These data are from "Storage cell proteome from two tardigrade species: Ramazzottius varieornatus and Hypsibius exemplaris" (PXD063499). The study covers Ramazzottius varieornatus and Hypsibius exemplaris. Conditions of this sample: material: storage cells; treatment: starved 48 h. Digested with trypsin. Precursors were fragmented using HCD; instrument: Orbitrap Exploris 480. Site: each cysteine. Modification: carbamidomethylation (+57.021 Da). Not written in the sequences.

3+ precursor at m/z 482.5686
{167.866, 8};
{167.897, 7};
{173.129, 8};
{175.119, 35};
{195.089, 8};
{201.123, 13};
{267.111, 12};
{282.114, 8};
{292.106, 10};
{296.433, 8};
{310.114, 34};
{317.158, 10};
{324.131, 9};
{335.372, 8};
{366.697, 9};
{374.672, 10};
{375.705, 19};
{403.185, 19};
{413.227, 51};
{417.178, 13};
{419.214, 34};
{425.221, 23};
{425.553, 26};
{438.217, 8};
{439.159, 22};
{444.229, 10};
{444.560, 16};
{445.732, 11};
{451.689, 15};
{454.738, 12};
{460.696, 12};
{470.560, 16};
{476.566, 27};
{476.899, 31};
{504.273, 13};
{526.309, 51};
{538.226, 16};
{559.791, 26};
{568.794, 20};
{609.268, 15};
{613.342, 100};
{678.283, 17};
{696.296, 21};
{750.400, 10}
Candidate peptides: {"DGHEVASHSITHR": "near certain"}
Mods: none
Monoisotopic mass: 1444.6807 Da
Mass error: +2.2 ppm
Intensity explained: 81%
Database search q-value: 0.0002
Measured neutral mass: 1444.684 Da
Order not shown by the fragments: D1-G2, T11-H12
Marked peaks:
{167.866, 8} [?];
{167.897, 7} [?];
{173.129, 8} [internal SI-CO];
{175.119, 35} [y_1+];
{195.089, 8} [internal GH];
{201.123, 13} [internal SI];
{267.111, 12} [internal HE];
{282.114, 8} [?];
{292.106, 10} [b_3-H2O+];
{296.433, 8} [?];
{310.114, 34} [b_3+];
{317.158, 10} [?];
{324.131, 9} [internal GHE];
{335.372, 8} [?];
{366.697, 9} [y_6-H2O++];
{374.672, 10} [?];
{375.705, 19} [y_6++];
{403.185, 19} [?];
{413.227, 51} [y_3+];
{417.178, 13} [b_8++];
{419.214, 34} [?];
{425.221, 23} [y_11+++];
{425.553, 26} [y_11+++ isotope];
{438.217, 8} [?];
{439.159, 22} [b_4+];
{444.229, 10} [?];
{444.560, 16} [?];
{445.732, 11} [y_8-H2O++];
{451.689, 15} [b_9-H2O++];
{454.738, 12} [y_8++];
{460.696, 12} [b_9++];
{470.560, 16} [?];
{476.566, 27} [precursor-H2O+++];
{476.899, 31} [precursor-H2O+++ isotope];
{504.273, 13} [y_9++];
{526.309, 51} [y_4+];
{538.226, 16} [b_5+];
{559.791, 26} [y_10-H2O++];
{568.794, 20} [y_10++];
{609.268, 15} [b_6+];
{613.342, 100} [y_5+];
{678.283, 17} [b_7-H2O+];
{696.296, 21} [b_7+];
{750.400, 10} [y_6+]